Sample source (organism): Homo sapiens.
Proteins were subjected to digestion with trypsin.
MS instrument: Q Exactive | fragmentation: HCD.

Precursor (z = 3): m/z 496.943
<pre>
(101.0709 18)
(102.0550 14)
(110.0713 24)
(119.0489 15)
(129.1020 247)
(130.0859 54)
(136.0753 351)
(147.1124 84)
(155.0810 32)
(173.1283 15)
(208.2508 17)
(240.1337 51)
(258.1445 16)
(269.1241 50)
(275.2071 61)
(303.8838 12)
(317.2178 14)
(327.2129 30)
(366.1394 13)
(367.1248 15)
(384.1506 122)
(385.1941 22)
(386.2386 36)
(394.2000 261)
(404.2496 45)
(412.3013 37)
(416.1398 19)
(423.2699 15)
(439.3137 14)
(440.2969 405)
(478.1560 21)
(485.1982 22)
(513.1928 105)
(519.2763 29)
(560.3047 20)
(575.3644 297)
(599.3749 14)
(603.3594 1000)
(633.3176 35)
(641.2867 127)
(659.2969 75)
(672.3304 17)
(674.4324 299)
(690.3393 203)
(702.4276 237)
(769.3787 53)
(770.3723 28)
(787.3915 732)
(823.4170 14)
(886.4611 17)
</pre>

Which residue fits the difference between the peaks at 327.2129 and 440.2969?
Observed 113.0840, residue mass 113.0841, matched to leucine or isoleucine (L/I).

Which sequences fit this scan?
RAVLYVPGNDEKK
Probability correct: 99%

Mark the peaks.
603.3594 -> b5 | 787.3915 -> y7 | 440.2969 -> b4 | 136.0753 -> imm Y | 674.4324 -> a6 | 575.3644 -> a5 | 394.2000 -> y7(2+) | 129.1020 -> y1-H2O | 702.4276 -> b6 | 690.3393 -> y6 | 641.2867 -> internal PGNDEK | 384.1506 -> internal PGND | 513.1928 -> internal PGNDE | 147.1124 -> y1 | 275.2071 -> y2 | 130.0859 -> y1-NH3 | 769.3787 -> y7-H2O | 240.1337 -> internal EK-H2O | 269.1241 -> internal PGN | 404.2496 -> y3 | 412.3013 -> a4 | 386.2386 -> y3-H2O | 633.3176 -> y5 | 155.0810 -> internal PG | 327.2129 -> b3 | 519.2763 -> y4 | 770.3723 -> y7-NH3 | 385.1941 -> y7-H2O(2+) | 416.1398 -> internal GNDE | 886.4611 -> y8 | 672.3304 -> y6-H2O | 258.1445 -> internal EK | 423.2699 -> b4-NH3 | 102.0550 -> imm E

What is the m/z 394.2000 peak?
At m/z 394.2000: y7(2+), corresponding to the last 7 residues (PGNDEKK), charge 2+.

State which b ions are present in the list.
b3, b4, b5 and b6.

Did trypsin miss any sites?
It contains 2, located after R1 and K12.